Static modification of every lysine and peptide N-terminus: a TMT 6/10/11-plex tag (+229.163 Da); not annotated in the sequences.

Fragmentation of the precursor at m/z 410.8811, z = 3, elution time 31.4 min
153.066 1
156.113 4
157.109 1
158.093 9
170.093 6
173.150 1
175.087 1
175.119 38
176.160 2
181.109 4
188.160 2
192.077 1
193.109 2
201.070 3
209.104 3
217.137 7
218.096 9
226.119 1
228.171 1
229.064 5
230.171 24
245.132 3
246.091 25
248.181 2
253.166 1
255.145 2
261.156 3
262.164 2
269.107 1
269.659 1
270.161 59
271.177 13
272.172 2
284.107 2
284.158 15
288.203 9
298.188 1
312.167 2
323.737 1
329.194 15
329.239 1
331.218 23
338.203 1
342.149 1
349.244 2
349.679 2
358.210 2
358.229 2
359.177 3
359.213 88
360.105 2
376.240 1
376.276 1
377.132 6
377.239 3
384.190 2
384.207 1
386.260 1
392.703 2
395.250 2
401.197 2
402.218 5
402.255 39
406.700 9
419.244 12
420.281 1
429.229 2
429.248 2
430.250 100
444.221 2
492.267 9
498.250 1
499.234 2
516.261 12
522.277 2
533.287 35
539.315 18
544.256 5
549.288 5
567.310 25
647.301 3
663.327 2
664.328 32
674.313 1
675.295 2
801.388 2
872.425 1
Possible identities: {"EAHMNMLR": "99%"}
Modifications: only the fixed ones
Chemical formula: C48[13C]4H88N15[15N]O14S2
Monoisotopic mass: 1229.6212 Da
Precursor mass error: +0.2 ppm
Intensity explained: 76%
Bonds covered: 7 of 7
Protein's organism: Drosophila melanogaster
Precursor neutral mass: 1229.621 Da
Order not fixed by the main ion series: none
Assignments:
- y1-H2O, 157.109
- y1-NH3, 158.093
- y1, 175.119
- AH-CO internal, 181.109
- AH internal, 209.104
- ML-CO internal, 217.137
- MN-CO internal, 218.096
- tag ion, 230.171
- ML internal, 245.132
- MN internal, 246.091
- HM internal, 269.107
- y2-NH3, 271.177
- b3²⁺, 284.158
- y2, 288.203
- a1, 331.218
- b4²⁺, 349.679
- NML internal, 359.177
- b1, 359.213
- MNM internal, 377.132
- y6²⁺, 401.197
- y3-NH3, 402.218
- a2, 402.255
- b5²⁺, 406.700
- y3, 419.244
- b2, 430.250
- y4-NH3, 516.261
- y4, 533.287
- a3, 539.315
- b3, 567.310
- y5-NH3, 647.301
- y5, 664.328
- y6, 801.388
- y7, 872.425

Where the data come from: Sample source (organism): Drosophila melanogaster. The sample: run type: fraction series; strain: w1118; material: thorax (skeletal muscle), male; mixed conditions: age 1 week and 8 weeks; fraction: 15. Proteolysis was carried out with trypsin. Instrument and fragmentation method: Orbitrap Fusion, HCD.